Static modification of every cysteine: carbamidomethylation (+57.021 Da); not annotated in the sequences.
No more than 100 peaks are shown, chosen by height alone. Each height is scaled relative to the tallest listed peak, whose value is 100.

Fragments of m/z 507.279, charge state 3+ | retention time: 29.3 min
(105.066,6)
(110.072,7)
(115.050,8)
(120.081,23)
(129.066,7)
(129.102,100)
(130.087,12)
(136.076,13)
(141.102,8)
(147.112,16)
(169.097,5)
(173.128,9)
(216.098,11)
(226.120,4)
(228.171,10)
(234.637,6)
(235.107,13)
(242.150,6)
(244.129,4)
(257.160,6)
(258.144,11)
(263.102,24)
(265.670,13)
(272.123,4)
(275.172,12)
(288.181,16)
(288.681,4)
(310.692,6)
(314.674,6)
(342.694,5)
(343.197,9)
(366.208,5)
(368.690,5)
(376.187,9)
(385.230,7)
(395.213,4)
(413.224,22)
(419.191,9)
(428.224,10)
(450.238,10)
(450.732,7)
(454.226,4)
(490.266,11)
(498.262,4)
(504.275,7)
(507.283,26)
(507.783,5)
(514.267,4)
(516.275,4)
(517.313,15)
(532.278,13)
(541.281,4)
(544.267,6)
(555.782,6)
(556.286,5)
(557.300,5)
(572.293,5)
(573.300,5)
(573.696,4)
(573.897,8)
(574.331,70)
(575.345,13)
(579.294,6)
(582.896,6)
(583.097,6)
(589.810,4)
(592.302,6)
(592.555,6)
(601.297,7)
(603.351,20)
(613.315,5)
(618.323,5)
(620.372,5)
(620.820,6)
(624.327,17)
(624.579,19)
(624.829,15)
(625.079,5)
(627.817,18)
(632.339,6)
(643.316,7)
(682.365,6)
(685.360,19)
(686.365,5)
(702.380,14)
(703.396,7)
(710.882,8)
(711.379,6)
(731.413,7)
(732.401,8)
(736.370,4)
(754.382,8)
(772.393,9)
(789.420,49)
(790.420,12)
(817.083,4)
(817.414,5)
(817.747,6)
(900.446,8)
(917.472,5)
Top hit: VKDFLQSQGK(gg)QK
Conf.: secure, 99%
Not ruled out: none
Modifications: a diglycine remnant of ubiquitin on K10
Molecular formula: C66H110N20O21
Explained intensity: 51%
Cleavages seen: 11 of 11
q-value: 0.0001
Protein's organism: Mus musculus
Marked peaks: 120.081 (imm F), 129.102 (y1-H2O+), 130.087 (y1-NH3+), 147.112 (y1+), 228.171 (b2+), 257.160 (y2-H2O+), 258.144 (y2-NH3+), 275.172 (y2+), 343.197 (b3+), 366.208 (b6++), 376.187 (int. DFL), 395.213 (y6++), 428.224 (int. QGK(gg)), 450.238 (y7-H2O++), 450.732 (y7-NH3++), 490.266 (b4+), 507.283 (precursor+++), 517.313 (y3+), 556.286 (int. QGK(gg)Q), 557.300 (y4-NH3+), 574.331 (y4+), 603.351 (b5+), 685.360 (y5-NH3+), 686.365 (y5-NH3+ isotope), 702.380 (y5+), 710.882 (y11++), 711.379 (y11++ isotope), 731.413 (b6+), 772.393 (y6-NH3+), 789.420 (y6+), 790.420 (y6+ isotope), 900.446 (y7-NH3+), 917.472 (y7+)

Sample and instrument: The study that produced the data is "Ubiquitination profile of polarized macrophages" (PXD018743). The sample is from Mus musculus. Experimental condition: material: macrophages; treatment: interleukin-4; extract: K-ε-GG ubiquitin remnant peptide enrichment. The proteins were cleaved with trypsin. Instrument: Q Exactive (fragmentation by HCD).